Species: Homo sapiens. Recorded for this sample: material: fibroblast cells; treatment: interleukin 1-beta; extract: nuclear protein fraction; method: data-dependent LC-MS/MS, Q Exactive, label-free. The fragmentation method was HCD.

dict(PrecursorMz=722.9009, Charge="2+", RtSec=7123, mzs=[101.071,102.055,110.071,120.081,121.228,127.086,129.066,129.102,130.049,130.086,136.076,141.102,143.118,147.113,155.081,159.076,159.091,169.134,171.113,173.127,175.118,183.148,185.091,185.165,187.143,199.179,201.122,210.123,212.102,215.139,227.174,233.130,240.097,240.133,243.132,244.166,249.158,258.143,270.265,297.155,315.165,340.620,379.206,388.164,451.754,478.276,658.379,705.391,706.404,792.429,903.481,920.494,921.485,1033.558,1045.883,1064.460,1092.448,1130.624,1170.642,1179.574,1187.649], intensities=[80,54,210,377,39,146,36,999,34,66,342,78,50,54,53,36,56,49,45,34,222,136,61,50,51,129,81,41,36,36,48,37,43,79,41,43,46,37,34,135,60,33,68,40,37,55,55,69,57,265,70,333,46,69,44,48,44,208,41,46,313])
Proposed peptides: {"[+42.0106]-SKGPLQSVQVFGR": "99%"}
Theoretical neutral mass: 1443.7834 Da; Precursor error: +2.7 ppm; Share of listed intensity explained: 45%; Cleavages seen: 9 of 12; Taxon: Homo sapiens; Neutral mass: 1443.787 Da; Order not shown by the fragments: P4-L5, V8-Q9, F11-G12
Ions assigned:
immonium Q 101.071
a1 102.055
immonium F 120.081
int(GP-CO) 127.086
b1 130.049
int(GP) 155.081
y1 175.118
b2-H2O 240.133
b2 258.143
b3-H2O 297.155
b3 315.165
y3 379.206
y8-H2O++ 451.754
y4 478.276
y12++ 658.379
y6 705.391
y7 792.429
y8-NH3 903.481
y8 920.494
y10 1130.624
y11-NH3 1170.642
y11 1187.649